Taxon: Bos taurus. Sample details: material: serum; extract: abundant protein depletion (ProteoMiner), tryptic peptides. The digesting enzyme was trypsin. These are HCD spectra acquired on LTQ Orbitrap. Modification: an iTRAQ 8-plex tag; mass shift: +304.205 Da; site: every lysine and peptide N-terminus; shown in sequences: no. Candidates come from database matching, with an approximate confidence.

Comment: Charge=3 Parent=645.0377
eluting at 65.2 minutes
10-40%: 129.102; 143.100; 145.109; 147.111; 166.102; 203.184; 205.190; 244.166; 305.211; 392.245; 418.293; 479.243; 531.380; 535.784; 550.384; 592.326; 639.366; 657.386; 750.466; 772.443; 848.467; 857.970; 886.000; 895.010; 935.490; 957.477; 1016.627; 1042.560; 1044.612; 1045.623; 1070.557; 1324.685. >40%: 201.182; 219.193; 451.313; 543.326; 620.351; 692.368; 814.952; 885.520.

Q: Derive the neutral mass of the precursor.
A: Mass (neutral) 1932.091 Da, computed as (m/z − 1.00728) × 3.

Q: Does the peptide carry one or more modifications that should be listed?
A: The answer is no.

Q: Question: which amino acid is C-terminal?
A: Lysine [K].

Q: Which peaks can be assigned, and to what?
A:
305.21: tag ion
418.29: b1
451.31: y1
531.38: b2
550.38: y2
592.33: b7²⁺
639.37: parent-NH3³⁺
692.37: b9²⁺
750.47: y4

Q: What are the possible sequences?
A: LLHAEEWAEVK
Confidence: confident, 98%
Runners-up: none

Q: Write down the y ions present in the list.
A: y1, y2 and y4.

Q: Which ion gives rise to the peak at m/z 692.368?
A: m/z 692.368: b9²⁺, the first 9 residues (LLHAEEWAE), charge 2+.